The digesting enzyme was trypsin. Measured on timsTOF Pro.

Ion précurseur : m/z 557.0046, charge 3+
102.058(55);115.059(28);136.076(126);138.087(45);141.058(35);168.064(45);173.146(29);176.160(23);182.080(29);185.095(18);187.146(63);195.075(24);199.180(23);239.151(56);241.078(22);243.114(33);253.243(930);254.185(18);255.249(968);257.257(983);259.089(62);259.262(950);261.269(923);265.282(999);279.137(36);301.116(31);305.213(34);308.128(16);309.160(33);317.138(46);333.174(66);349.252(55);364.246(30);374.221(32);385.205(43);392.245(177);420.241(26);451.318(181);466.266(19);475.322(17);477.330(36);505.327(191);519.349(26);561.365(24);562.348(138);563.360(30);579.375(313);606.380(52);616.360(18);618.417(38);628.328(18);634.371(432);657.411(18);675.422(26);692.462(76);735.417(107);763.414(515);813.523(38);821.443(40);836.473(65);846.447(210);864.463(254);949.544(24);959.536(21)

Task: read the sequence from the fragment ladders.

The neutral mass of the precursor (m/z 557.0046, 3+) is 1667.992 Da.

The y series goes from the C-terminus, and its starting value is water plus a proton (19.018):
y1 451.318: +432.300 = K(+304.21)
y2 579.375: +128.057 = Q
y3 692.462: +113.087 = L/I
What is left from the last y ion to MH+: 976.54 = an unassigned stretch

From the N-terminus, the b series, with one proton (1.007) as its origin:
b1 392.245: +391.238 = S with the terminal +304.21
b2 505.327: +113.082 = L/I
b3 634.371: +129.044 = E
b4 763.414: +129.043 = E
b5 864.463: +101.049 = T

Between the cleavages of b 864.463 and y 692.462, by the precursor mass: 113.08 = L/I

The matched peptide is [+304.2071]-SIEETIIQK[+304.2071], calculated mass 1667.995 Da. The ladders do not distinguish L from I.

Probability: 0.99
Peaks accounted for: 451.318 is y1 +K[+304.2071]; 579.375 is y2 +Q; 692.462 is y3 +I; 392.245 is b1 +[+304.2071]-S; 505.327 is b2 +I; 634.371 is b3 +E; 763.414 is b4 +E; 864.463 is b5 +T; 561.365 is y2-H2O; 562.348 is y2-NH3; 616.360 is b3-H2O; 846.447 is b5-H2O; 959.536 is b6-H2O; 364.246 is a1; 477.330 is a2; 606.380 is a3; 735.417 is a4; 305.213 is whole tag